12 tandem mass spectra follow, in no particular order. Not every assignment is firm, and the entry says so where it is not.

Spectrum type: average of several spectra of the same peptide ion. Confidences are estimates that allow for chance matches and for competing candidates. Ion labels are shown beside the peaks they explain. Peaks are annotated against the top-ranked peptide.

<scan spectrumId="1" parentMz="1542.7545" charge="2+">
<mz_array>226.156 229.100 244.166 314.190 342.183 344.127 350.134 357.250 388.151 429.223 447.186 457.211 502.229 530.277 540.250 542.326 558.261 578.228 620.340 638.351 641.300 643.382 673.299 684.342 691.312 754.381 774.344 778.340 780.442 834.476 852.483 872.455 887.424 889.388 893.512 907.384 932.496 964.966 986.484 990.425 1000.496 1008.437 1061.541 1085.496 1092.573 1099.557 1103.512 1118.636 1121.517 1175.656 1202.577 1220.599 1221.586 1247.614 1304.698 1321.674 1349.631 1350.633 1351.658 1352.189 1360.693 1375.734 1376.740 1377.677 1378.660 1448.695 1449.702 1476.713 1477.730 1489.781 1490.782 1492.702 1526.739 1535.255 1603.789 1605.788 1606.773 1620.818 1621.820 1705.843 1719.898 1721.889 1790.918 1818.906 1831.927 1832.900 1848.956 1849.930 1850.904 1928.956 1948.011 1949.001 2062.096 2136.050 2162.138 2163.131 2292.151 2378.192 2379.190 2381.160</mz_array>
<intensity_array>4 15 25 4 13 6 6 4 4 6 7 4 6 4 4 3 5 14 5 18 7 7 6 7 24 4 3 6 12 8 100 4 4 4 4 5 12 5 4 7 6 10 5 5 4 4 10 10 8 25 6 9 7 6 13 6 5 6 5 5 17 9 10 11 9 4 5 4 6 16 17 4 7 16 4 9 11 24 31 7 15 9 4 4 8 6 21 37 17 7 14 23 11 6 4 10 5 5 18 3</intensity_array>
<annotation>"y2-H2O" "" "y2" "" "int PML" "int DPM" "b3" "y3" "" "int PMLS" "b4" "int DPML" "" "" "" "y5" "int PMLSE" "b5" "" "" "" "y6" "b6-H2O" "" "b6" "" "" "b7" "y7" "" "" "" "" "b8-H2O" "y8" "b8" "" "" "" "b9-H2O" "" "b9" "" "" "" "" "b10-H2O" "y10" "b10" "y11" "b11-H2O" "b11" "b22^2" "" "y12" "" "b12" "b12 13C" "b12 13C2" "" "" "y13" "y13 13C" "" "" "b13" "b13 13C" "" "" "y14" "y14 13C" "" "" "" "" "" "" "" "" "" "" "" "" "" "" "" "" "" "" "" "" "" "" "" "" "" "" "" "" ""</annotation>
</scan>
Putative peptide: SFDPMLSETLVEVM[+15.9949]NAEGPQLHTNAIPK
Chance of being right: 65%
Other possibilities: SFDPMISETLVEVM[+15.9949]NAEGPQLHTNAIPK, 35%

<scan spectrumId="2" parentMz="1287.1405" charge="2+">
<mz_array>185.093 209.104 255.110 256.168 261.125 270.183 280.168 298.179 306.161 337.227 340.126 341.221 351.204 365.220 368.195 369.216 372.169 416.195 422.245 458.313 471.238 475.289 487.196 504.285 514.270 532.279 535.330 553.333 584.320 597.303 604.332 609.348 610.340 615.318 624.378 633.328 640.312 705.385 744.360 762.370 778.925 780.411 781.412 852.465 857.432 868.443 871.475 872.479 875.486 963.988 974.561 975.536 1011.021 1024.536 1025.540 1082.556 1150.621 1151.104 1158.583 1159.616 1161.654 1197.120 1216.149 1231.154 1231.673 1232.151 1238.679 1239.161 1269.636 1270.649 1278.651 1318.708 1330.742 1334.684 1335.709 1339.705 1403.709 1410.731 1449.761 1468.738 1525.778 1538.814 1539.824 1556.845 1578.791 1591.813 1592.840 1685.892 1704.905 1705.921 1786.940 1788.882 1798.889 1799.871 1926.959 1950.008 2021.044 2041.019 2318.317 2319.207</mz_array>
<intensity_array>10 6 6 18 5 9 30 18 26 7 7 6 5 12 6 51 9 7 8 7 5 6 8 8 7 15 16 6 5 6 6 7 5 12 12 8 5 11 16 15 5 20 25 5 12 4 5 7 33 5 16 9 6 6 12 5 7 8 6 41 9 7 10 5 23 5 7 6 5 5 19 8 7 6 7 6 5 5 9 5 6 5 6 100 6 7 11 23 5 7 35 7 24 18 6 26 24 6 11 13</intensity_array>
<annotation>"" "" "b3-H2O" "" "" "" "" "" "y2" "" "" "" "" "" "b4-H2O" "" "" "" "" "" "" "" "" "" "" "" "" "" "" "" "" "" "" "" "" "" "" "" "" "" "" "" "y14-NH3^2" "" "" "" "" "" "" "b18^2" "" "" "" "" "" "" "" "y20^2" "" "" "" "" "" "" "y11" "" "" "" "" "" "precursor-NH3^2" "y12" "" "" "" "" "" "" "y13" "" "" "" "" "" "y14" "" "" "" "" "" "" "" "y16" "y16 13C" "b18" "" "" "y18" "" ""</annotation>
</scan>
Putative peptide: NASLFNKGYEMSELLSAALLDMR
Chance of being right: 90%

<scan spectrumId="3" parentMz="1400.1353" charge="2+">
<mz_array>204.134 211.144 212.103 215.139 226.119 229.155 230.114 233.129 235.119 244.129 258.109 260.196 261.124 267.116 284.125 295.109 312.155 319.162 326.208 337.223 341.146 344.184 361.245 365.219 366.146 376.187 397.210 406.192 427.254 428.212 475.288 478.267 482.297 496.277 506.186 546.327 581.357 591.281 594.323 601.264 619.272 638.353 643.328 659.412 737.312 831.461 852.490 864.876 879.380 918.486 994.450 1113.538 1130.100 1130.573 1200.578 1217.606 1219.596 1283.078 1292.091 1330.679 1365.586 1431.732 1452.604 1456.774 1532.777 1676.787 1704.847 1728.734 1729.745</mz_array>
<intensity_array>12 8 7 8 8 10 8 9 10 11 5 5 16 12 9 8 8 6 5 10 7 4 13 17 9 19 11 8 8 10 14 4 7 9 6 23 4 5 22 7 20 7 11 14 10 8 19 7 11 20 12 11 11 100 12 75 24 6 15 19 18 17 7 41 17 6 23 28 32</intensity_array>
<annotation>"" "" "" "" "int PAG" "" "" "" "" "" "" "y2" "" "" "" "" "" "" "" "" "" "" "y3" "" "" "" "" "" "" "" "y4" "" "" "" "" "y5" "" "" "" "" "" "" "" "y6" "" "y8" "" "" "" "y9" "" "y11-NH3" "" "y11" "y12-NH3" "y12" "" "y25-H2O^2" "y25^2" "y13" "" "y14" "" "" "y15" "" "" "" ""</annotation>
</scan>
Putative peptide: DTPAGCFMINNCTTLSPDSGDIANTLK
Chance of being right: 99%

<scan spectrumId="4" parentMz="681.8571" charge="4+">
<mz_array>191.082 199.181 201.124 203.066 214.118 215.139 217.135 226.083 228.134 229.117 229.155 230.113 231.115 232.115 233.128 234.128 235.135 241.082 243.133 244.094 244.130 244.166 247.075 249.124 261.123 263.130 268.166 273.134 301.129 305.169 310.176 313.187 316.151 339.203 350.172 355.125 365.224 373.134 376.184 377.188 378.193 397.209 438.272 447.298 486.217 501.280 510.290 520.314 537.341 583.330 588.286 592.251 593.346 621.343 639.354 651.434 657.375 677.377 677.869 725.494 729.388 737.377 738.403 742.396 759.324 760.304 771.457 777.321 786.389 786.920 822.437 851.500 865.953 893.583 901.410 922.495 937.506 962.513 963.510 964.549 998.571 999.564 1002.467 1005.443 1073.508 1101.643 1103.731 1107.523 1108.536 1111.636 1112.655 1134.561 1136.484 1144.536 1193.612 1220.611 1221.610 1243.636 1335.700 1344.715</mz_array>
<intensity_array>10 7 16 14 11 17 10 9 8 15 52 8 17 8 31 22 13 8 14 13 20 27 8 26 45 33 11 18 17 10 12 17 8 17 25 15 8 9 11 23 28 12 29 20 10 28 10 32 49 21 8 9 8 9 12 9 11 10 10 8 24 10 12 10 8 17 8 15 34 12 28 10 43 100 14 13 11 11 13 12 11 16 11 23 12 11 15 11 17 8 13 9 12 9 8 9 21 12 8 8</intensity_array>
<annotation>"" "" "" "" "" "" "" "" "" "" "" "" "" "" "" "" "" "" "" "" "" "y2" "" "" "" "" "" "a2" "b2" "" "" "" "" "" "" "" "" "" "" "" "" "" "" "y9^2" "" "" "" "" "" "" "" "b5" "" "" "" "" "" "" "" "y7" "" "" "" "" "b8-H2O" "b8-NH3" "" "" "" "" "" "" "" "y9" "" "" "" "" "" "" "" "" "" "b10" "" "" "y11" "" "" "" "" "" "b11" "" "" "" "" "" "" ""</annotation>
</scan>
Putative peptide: NWSGFGGALDMLEENPLPAVAVVIPK
Chance of being right: 90%

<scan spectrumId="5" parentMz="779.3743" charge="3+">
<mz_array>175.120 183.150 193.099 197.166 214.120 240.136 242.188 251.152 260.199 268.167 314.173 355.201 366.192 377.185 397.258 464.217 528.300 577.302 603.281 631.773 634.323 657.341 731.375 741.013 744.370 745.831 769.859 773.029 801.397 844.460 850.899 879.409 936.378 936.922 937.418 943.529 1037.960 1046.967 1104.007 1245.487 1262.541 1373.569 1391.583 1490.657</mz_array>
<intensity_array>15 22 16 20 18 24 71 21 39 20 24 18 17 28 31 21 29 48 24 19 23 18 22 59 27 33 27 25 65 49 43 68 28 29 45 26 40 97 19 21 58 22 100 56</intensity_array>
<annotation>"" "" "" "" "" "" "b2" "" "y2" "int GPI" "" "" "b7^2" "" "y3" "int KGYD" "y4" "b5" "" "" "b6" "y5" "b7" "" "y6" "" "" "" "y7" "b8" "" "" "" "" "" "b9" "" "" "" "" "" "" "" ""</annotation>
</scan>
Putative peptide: IKGYDGPIVECEKCGSEMHLK
Chance of being right: 99%

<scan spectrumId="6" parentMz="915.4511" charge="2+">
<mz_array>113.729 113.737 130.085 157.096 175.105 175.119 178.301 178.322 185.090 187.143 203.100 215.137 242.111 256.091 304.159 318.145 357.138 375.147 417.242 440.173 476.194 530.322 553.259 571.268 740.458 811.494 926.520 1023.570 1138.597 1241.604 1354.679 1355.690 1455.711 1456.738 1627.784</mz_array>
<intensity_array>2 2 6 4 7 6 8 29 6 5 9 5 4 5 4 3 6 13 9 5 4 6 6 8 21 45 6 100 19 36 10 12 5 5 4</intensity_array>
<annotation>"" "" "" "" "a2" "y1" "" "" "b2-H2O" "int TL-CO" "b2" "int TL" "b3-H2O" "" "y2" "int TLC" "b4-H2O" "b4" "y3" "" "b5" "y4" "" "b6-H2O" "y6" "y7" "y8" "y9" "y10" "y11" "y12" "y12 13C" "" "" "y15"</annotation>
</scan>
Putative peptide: TTGDTLCDPDAPIILER
Chance of being right: 99%

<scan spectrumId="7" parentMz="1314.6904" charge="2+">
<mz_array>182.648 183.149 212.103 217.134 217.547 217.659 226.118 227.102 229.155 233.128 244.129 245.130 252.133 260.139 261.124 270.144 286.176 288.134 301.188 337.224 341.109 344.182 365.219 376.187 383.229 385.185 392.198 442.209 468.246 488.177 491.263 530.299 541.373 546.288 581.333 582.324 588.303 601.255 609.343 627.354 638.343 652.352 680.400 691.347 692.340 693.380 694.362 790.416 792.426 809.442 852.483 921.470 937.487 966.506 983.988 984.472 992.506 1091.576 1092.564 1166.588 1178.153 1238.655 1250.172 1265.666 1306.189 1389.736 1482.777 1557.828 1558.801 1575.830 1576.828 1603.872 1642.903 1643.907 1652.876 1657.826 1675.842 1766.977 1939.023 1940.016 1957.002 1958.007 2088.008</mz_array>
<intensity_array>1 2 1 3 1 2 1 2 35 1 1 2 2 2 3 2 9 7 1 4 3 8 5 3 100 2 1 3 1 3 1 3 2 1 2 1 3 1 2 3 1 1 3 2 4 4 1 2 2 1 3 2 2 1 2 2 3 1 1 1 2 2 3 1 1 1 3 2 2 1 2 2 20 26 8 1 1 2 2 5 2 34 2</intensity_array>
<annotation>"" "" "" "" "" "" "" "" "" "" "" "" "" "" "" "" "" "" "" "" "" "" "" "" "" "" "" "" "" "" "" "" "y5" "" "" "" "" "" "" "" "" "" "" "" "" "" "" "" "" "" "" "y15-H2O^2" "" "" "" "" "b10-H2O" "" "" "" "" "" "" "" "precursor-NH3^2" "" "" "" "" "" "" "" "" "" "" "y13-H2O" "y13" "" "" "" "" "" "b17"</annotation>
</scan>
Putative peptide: NIGEILELAGC[+305.0682]DRLTIAPALLK
Chance of being right: 60%
Other possibilities: IAGLGLSIM[+15.9949]AVGGYARYMERIGASR, 10%

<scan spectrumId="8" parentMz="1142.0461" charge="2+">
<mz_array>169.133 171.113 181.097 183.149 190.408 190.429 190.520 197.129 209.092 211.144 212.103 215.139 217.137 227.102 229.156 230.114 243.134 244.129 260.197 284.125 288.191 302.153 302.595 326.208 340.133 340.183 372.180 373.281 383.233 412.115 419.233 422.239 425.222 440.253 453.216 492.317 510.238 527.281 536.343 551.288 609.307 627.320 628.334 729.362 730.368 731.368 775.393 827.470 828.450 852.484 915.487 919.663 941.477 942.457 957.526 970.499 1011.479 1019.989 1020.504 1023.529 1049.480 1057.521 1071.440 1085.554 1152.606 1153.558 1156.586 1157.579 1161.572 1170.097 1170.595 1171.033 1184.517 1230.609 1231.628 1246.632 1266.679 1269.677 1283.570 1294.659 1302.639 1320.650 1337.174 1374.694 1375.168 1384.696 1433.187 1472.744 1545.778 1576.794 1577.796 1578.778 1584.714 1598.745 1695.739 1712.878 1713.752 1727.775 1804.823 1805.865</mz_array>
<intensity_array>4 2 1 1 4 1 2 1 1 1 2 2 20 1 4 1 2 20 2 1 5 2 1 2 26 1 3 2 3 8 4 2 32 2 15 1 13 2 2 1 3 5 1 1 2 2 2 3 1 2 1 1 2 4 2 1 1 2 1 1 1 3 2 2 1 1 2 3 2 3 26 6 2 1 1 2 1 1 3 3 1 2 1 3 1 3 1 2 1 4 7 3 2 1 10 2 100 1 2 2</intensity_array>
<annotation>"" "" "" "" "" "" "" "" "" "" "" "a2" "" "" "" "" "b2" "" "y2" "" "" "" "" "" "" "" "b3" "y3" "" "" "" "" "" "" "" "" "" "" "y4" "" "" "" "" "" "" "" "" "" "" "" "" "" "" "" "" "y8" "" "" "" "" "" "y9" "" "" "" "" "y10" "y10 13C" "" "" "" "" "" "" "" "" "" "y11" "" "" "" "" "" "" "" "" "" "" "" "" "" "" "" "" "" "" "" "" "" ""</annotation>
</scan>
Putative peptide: LEEIQEC[+31.9898]HLVSGDFDYLLK
Chance of being right: 90%

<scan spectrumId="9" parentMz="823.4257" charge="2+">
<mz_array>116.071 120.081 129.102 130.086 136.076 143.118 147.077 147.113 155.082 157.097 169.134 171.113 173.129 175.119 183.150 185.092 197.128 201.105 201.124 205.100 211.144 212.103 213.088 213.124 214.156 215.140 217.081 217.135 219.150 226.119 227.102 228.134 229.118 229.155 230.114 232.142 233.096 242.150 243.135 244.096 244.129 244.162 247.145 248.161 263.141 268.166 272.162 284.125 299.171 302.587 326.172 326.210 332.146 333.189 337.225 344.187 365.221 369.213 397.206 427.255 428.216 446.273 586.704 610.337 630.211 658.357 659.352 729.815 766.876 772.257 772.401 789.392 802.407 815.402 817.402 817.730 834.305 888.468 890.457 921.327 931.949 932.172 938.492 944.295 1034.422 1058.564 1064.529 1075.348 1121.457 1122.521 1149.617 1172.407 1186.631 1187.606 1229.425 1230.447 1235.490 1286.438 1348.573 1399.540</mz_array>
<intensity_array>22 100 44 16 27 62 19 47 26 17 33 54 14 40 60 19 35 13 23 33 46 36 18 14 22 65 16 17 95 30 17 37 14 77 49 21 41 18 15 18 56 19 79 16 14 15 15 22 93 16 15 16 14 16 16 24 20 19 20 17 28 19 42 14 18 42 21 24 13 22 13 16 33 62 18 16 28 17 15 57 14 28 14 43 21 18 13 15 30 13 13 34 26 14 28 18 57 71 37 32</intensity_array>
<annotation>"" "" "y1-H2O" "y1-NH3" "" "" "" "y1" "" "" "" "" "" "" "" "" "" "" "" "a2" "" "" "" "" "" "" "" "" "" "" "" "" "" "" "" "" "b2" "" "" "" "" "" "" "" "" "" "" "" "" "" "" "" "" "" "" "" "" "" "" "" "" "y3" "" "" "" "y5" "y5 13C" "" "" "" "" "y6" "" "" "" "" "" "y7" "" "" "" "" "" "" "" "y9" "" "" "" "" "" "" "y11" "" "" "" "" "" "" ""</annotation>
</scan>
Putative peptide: TMVQGAGLVMPDWLK
Chance of being right: 90%

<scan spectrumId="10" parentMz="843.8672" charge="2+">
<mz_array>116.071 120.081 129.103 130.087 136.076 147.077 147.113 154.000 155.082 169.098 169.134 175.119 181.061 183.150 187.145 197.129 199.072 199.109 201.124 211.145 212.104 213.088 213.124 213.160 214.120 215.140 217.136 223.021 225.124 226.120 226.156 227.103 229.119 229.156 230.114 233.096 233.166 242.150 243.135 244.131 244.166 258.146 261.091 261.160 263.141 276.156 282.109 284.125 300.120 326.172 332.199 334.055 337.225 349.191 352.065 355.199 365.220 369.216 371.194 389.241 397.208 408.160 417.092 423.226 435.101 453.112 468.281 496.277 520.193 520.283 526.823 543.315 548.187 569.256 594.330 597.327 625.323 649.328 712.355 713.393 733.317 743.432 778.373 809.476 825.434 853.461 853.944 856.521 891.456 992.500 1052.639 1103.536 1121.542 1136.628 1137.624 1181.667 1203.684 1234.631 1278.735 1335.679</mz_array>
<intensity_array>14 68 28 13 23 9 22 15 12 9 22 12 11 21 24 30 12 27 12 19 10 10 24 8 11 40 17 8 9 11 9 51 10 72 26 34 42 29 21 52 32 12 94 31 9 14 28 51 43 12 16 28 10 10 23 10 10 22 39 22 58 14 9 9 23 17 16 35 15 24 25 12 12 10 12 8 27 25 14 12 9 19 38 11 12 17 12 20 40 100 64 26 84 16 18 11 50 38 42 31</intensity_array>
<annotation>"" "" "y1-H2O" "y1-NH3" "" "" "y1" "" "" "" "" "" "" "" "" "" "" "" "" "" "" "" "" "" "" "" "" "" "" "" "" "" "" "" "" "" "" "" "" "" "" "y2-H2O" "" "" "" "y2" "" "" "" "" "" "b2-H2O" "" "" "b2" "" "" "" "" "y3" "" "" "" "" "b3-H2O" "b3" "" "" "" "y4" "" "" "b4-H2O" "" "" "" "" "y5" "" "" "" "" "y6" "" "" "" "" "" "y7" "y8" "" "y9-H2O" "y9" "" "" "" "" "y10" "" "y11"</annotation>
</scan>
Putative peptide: EC[+119.0041]TLETLEEMLEK
Chance of being right: 99%

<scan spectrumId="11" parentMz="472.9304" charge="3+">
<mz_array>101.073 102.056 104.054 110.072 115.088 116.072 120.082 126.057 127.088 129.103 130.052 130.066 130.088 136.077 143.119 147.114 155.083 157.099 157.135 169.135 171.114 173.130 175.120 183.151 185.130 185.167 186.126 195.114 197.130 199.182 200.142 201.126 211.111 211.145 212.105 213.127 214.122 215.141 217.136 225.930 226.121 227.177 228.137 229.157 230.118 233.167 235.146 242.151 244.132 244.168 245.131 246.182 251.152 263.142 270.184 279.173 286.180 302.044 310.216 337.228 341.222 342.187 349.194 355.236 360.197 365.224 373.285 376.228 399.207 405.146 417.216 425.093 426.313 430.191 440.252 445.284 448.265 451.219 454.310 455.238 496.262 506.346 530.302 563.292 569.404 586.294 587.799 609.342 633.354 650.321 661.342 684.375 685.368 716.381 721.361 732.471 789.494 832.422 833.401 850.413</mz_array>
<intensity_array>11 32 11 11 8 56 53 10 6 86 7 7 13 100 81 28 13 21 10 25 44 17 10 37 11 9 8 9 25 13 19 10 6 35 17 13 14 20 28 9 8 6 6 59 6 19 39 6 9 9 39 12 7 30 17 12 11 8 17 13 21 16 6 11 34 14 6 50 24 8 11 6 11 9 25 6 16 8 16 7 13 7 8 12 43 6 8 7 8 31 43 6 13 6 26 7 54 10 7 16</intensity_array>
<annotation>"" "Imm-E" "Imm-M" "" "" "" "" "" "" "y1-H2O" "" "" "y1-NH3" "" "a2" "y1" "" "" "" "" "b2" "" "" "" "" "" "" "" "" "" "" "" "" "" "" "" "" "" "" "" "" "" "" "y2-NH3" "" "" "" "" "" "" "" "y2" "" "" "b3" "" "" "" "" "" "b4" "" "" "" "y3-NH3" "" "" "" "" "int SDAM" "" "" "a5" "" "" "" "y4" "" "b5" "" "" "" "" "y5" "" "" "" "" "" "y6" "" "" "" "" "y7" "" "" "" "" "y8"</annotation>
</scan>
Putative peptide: GLVALIEASDAMVK
Chance of being right: 99%

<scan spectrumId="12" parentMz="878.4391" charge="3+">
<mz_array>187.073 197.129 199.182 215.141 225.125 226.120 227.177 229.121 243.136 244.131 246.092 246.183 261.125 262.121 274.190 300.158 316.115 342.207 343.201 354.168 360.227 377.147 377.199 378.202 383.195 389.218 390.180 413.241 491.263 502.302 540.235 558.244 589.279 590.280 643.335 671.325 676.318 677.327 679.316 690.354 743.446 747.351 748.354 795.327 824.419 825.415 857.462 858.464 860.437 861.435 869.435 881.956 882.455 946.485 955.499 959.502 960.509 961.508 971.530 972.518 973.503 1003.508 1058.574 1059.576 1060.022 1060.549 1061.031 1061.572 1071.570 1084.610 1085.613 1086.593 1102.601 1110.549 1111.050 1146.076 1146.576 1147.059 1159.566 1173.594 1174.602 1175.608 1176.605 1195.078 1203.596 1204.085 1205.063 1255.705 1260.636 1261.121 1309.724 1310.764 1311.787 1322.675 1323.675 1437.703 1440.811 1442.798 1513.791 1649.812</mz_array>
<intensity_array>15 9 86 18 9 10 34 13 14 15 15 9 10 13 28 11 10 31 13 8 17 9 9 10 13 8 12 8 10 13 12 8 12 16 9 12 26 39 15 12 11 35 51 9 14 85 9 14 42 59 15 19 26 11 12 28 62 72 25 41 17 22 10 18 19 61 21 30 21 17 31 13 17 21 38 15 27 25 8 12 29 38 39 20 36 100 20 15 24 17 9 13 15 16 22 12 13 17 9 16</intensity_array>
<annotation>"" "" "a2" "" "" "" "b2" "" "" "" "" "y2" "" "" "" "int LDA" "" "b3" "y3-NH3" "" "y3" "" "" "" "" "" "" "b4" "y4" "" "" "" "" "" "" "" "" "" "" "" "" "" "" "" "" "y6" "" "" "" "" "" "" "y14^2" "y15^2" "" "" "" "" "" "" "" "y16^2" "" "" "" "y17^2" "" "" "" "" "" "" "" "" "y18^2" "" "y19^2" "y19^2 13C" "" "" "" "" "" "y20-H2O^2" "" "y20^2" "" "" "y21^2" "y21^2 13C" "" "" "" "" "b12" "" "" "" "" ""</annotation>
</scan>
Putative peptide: ILDATNNQLPQDRESLF[+0.9840]WMNVK
Chance of being right: 99%

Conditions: Taxon: Escherichia coli. Frag. method: HCD.